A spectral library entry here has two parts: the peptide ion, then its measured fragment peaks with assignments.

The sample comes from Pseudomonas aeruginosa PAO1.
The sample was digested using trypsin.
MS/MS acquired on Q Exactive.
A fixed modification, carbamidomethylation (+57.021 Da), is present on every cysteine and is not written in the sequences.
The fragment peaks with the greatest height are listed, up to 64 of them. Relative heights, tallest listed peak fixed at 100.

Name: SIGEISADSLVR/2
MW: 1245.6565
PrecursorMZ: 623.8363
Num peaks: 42
152.034 2
158.092 2 y1-NH3
159.076 5 internal SA
159.090 3
169.060 7 internal GE-H2O
169.096 2
171.076 2
171.112 3 internal IG
173.128 100 a2
173.143 4
175.119 23 y1
185.128 2
185.164 8
186.087 5
187.071 13 internal GE
189.087 5
201.123 29 b2
217.082 8
226.119 2
258.145 15 b3
288.118 3
295.017 3
300.155 8 internal IGE
359.191 4 a4
369.176 5 b4-H2O
387.186 15 b4
474.302 30 y4
583.746 3
589.325 10 y5
659.357 19
660.365 22 y6
747.396 66 y7
772.444 5
843.481 4
860.483 33 y8
972.528 3
973.535 3
989.523 4 y9
1046.545 62 y10
1059.561 12
1060.558 15
1061.548 9
Estimated probability: 0.99

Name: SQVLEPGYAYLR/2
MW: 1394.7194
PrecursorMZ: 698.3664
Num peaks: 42
155.082 1 internal PG
164.033 2
175.118 9 y1
181.060 11
185.164 3 internal VL-CO
188.103 2 a2
198.088 1 b2-H2O
199.071 9 b2-NH3
213.159 8 internal VL
216.097 87 b2
227.103 2 internal EP
228.132 1 internal QV
243.133 2 internal LE
258.146 2
288.202 2 y2
298.140 3 b3-NH3
315.165 39 b3
318.143 2 internal PGY
327.129 2
342.201 3 internal VLE
345.137 2
353.154 2
373.208 7
389.183 2 internal PGYA
428.246 5 b4
451.265 2 y3
481.101 2
524.245 2
552.241 2 internal PGYAY
595.219 2
662.501 2
680.513 7
742.375 5
822.426 2
839.278 3
839.438 100 y7
950.464 2 y8-H2O
951.462 3 y8-NH3
968.480 25 y8
1081.559 32 y9
1083.547 2
1180.622 17 y10
Estimated probability: 0.99

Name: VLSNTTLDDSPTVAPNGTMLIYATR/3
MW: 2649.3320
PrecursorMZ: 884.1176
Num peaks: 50
167.081 6 internal SP-H2O
169.132 5
171.112 2 internal VA
175.119 7 y1
181.097 13
185.091 3 internal SP
185.164 12 a2
197.128 3
201.123 3 internal LS
212.102 11 internal PN
213.159 14 b2
219.078 3
244.094 3
258.143 3
269.124 3 internal PNG
280.165 5 internal PTV-H2O
298.175 5 internal PTV
335.135 4
340.120 4
347.200 4 y3
352.159 4
370.172 4 internal PNGT
480.897 4
482.225 4
510.265 20 y4
618.822 11 y11^2
619.322 13 y11^2+i
623.348 18 y5
643.336 14
654.341 4 y12^2
736.433 19 y6
867.479 12 y7
928.456 7
935.494 5
959.471 6 b9
968.519 5 y8
1025.533 26 y9
1026.524 15
1028.492 13 b10-H2O
1029.472 6 b10-NH3
1046.504 5 b10
1105.552 12
1139.587 21 y10
1219.618 10
1226.589 7 b12-H2O
1227.579 11 b12-NH3
1236.634 100 y11
1259.608 5
1260.657 5
1307.669 18 y12
Estimated probability: 0.99

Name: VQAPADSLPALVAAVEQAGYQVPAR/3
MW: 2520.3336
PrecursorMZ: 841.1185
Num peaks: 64
169.097 15 internal AP
171.112 8 internal VA
175.118 17 y1
200.103 6 internal QA
200.139 5 a2
211.107 11 b2-NH3
228.134 59 b2
229.115 6 internal VE
240.097 7 internal EQ-H2O
242.150 8 internal VAA
258.107 6 internal EQ
282.180 14 internal LPA
284.124 18 internal PAD
292.128 6 internal YQ
299.171 40 b3
311.134 5
326.182 14 y3-NH3
343.208 100 y3
349.151 6 internal GYQ
353.144 6
355.160 8 internal APAD
371.155 7 internal PADS
381.248 8 internal PALV
440.230 7
442.276 29 y4
452.286 8 internal PALVA
456.246 6
466.232 9
468.263 9
475.750 11
484.240 12 internal PADSL
503.780 6
523.328 10
532.293 25
570.338 20 y5
581.826 24
583.304 5
617.345 16
622.392 5
652.865 6
733.397 23 y6
764.390 9 b8-H2O
765.403 11 y23^3
782.402 22 b8
790.419 89 y7
836.452 8
861.456 50 y8
864.481 8
935.521 12
950.499 22 b10
972.496 7 y9-NH3
989.515 40 y9
1006.550 8
1063.577 19 b11
1100.545 5 y10-H2O
1101.552 6 y10-H2O+i
1118.557 49 y10
1217.625 21 y11
1288.662 19 y12
1359.701 18 y13
1360.701 18 y13+i
1361.687 6
1458.765 7 y14
1739.934 13 y17
Estimated probability: 0.99